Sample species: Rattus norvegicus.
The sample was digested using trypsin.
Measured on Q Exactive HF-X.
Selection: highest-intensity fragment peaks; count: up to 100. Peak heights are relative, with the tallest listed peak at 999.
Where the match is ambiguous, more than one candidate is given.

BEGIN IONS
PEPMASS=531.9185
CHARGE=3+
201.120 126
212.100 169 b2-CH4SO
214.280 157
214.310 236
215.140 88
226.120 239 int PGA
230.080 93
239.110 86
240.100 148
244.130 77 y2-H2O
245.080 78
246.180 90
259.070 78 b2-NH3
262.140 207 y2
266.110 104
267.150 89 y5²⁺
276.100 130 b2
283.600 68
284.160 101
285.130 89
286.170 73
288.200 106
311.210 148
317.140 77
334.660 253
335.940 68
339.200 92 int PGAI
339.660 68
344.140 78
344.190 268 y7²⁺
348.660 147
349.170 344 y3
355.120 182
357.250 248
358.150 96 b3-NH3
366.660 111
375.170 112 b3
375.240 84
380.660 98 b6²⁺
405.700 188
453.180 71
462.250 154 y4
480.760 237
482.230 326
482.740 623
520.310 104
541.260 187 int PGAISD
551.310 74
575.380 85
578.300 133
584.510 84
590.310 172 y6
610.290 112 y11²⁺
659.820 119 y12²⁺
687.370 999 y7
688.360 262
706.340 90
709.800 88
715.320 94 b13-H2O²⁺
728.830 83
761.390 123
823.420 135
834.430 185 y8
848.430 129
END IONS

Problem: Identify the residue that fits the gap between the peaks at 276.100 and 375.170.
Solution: The gap amounts to 99.070; the matching residue is valine (V) at residue mass 99.068.

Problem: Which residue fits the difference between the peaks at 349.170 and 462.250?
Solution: gap=113.080; residue=leucine or isoleucine (L/I); residue mass=113.084

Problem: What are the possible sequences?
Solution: M[Oxidation]QVM[Oxidation]THFPGAISDK
Probability: 99%
Also possible: none in contention